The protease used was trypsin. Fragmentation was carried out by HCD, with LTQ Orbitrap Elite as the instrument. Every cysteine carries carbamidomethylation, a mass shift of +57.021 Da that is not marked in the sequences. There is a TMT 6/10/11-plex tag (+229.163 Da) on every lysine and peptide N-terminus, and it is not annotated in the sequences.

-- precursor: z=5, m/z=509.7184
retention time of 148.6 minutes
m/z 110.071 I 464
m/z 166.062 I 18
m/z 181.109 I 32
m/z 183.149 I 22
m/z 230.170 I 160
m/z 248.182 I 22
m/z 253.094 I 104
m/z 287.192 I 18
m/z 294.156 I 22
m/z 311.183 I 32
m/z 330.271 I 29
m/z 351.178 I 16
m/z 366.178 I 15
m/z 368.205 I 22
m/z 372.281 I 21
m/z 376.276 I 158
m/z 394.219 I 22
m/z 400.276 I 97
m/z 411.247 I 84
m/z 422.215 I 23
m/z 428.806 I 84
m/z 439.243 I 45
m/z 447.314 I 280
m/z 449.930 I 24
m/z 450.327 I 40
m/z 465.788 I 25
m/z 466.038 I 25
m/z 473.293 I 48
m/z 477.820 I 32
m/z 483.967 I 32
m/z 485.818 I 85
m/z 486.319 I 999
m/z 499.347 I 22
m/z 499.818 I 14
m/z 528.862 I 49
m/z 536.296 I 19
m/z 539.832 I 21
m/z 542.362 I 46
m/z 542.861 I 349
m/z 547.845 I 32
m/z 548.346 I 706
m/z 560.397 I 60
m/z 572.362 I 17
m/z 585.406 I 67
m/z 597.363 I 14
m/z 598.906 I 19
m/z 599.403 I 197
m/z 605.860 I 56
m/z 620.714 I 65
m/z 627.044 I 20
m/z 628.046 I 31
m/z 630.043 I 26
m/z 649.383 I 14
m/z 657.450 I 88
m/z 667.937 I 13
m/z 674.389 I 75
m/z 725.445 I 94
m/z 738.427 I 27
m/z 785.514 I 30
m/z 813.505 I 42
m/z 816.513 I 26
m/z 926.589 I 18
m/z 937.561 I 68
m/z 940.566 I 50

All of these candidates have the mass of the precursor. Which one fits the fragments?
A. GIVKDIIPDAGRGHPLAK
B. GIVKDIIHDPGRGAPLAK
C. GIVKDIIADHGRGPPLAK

Best fit: B

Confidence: near certain
Ions assigned:
486.32 b5++
548.35 y9++
110.07 imm. H
542.86 b6++
447.31 y2+
599.40 b7++
230.17 cleaved tag
376.28 y1+
253.09 internal-HD
400.28 b2+
725.45 b9++
657.45 y4+
428.81 b4++
674.39 y11++
560.40 y3+
605.86 y10++
473.29 internal-KD
439.24 internal-PGRGA
311.18 internal-PGR
483.97 b9+++
785.51 y6+
630.04 b14+++
449.93 y11+++
368.21 internal-PGRG
499.35 b3+
539.83 y9-NH3++
372.28 a2+
536.30 internal-PGRGAP
287.19 b1+
572.36 internal-VKD
366.18 internal-IHD
499.82 y8++
667.94 b8++